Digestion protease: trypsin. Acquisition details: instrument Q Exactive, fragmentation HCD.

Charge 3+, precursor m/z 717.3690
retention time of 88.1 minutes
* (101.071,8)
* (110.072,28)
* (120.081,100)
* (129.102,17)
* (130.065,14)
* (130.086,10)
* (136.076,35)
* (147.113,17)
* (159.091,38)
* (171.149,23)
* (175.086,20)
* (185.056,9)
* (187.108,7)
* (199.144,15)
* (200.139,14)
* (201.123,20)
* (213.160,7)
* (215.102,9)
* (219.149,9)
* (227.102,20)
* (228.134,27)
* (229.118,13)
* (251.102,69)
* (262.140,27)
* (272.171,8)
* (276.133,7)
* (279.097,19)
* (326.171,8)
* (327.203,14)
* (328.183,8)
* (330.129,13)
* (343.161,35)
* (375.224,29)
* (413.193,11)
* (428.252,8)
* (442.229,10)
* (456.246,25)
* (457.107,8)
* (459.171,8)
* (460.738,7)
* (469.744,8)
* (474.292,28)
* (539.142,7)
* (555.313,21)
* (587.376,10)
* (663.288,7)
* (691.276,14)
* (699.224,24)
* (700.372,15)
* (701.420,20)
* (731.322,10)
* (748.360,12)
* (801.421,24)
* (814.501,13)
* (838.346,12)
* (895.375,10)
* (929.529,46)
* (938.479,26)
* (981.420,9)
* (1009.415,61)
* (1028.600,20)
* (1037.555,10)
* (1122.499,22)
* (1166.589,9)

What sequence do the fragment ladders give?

Precursor m/z = 717.3690, charge = 3+, neutral mass = 2149.085 Da.

The y-ion series, read from the C-terminus, with a start of 19.018 (water plus a proton):
y1 147.113: +128.095 = K
y2 262.140: +115.027 = D
y3 375.224: +113.084 = L/I
y4 474.292: +99.068 = V
y5 587.376: +113.084 = L/I
y6 701.420: +114.044 = N
y7 814.501: +113.081 = L/I
y8 929.529: +115.028 = D
y9 1028.600: +99.071 = V
MH+ minus the last y ion: 1121.49 = residues left unassigned

Series: b; read from: N-terminus; start: a proton (1.007):
b2 279.097: +278.090 = a gap that fits D + Y, or F + M, or M + M(+15.99) (order open)
b 691.276: +412.179 = residues left unassigned
b 838.346: +147.070 = F
b 895.375: +57.029 = G
b 1009.415: +114.040 = N
b 1122.499: +113.084 = L/I

That gives [gap 278.090][gap 412.179]FGNLVDLNLVLDK; these steps do not settle the rest. Mass does not tell L from I, so L stands for either.

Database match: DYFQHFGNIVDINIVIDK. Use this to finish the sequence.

- DY: calculated 278.090, observed 278.090
- FQH: calculated 412.186, observed 412.179
Calculated mass 2149.084 Da; observed 2149.085 Da.

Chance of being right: 99%
Ion assignments: 101.071: Q immonium, 110.072: H immonium, 120.081: F immonium, 129.102: y1-H2O, 130.086: y1-NH3, 136.076: Y immonium, 147.113: y1, 187.108: int. VD-CO, 200.139: int. NI-CO, 201.123: int. DI-CO, 213.160: int. IV, 215.102: int. VD, 228.134: int. NI, 229.118: int. DI, 251.102: a2, 262.140: y2, 276.133: int. FQ, 279.097: b2, 327.203: int. NIV, 343.161: int. DIN, 375.224: y3, 413.193: int. FQH, 442.229: int. NIVD, 456.246: int. DINI, 474.292: y4, 587.376: y5, 663.288: a5, 691.276: b5, 701.420: y6, 814.501: y7, 838.346: b6, 895.375: b7, 929.529: y8, 981.420: a8, 1009.415: b8, 1028.600: y9, 1122.499: b9